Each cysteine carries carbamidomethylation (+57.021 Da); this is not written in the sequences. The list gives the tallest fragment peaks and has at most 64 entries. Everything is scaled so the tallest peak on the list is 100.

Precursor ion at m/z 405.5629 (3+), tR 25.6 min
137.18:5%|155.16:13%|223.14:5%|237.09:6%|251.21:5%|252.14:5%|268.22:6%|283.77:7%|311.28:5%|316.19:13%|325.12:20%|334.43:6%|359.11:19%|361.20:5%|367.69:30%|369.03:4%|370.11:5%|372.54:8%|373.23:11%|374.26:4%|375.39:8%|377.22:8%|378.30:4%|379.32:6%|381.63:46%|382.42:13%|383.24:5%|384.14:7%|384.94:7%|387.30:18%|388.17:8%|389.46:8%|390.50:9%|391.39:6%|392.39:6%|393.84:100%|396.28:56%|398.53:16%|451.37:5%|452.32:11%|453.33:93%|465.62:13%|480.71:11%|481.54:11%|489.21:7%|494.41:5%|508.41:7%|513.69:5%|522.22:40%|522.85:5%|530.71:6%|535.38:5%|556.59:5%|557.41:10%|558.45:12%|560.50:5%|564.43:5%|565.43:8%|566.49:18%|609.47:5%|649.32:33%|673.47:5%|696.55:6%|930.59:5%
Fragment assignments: y4 (453.33), y3 (396.28), b7²⁺ (381.63), b6 (649.32), b6²⁺ (325.12), y5 (566.49), b3-H2O or b6-H2O²⁺ (316.19), y1 (155.16), y10²⁺ (558.45), y7-H2O²⁺ (375.39), y5²⁺ (283.77), y3-NH3 (379.32), b2 (237.09), y1-H2O (137.18), b5 (535.38), y2-NH3 (251.21)
Top candidate: VHPNSNIGQIK(+8)
Estimated confidence: 99%
Calculated monoisotopic mass: 1213.6659 Da
Precursor mass error: +0.8 ppm
Cleavages seen: 7 of 10
Protein: Ribonucleoside-diphosphate reductase (nrdE, A0A0H3KF30)
Position in protein: 385-395
Organism: Staphylococcus aureus
Precursor neutral mass: 1213.667 Da
Stretches of unproven order: P3-S5, Q9-I10

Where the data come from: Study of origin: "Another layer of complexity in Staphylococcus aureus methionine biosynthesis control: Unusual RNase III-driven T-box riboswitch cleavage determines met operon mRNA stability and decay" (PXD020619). Origin (species): Staphylococcus aureus subsp. aureus str. Newman. The peptides come from proteins digested with trypsin. Fragmentation: CID. Fragment tolerance: 0.5 m/z.